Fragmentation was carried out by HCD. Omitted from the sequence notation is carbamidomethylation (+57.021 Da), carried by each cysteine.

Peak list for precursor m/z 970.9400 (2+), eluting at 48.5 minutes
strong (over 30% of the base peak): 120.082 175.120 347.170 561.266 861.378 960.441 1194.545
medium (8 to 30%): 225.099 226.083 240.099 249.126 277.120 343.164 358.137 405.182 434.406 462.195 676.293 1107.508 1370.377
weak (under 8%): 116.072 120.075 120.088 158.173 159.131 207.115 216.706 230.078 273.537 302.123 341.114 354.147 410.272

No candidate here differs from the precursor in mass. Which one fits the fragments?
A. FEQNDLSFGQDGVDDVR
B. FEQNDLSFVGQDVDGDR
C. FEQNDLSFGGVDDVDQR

Answer: B

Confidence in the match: confident
Interpreted peaks: 120.082 (Imm-F); 175.120 (y1); 230.078 (int(ND)); 249.126 (a2); 277.120 (b2); 343.164 (int(NDL)); 347.170 (y3); 358.137 (int(QND)); 405.182 (b3); 462.195 (y4); 561.266 (y5); 676.293 (y6); 861.378 (y8); 960.441 (y9); 1107.508 (y10); 1194.545 (y11)